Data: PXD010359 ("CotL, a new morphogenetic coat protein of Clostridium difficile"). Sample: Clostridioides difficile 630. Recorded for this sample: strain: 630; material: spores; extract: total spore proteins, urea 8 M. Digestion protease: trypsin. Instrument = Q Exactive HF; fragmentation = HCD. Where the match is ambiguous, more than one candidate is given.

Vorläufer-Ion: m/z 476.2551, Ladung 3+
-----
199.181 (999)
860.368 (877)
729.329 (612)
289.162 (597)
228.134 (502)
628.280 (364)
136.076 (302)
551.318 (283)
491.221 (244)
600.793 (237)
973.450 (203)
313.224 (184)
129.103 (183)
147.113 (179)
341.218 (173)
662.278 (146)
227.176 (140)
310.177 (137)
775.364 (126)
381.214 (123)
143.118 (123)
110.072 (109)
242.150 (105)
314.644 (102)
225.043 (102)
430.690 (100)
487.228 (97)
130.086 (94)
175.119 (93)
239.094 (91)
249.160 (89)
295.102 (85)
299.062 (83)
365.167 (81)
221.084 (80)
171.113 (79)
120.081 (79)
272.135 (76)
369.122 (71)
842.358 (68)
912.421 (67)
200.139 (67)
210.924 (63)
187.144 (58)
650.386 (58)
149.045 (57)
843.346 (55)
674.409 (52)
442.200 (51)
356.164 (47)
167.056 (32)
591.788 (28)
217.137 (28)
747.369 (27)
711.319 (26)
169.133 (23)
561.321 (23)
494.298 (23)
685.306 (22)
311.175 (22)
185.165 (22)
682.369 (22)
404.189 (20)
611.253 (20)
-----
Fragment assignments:
110.07: immonium H
143.12: int. IG-CO
171.11: int. IG
175.12: y1
199.18: a2
227.18: b2
228.13: int. IGG
272.14: y2-NH3
289.16: y2
313.22: a4
314.64: y5(2+)
341.22: b4
356.16: y6-H2O(2+)
365.17: y6(2+)
404.19: y3
430.69: y7(2+)
487.23: y8(2+)
491.22: y4
591.79: y11-H2O(2+)
600.79: y11(2+)
611.25: y5-NH3
628.28: y5
711.32: y6-H2O
729.33: y6
842.36: y7-H2O
843.35: y7-NH3
860.37: y7
973.45: y8
Proposed peptide: LIGGLIMTHSDNR 99%
Modifications: none
Molecular formula: C60H103N19O19S
Calculated mass: 1425.7398 Da
Mass error: +2.5 ppm
Species: Clostridioides difficile
Observed mass: 1425.743 Da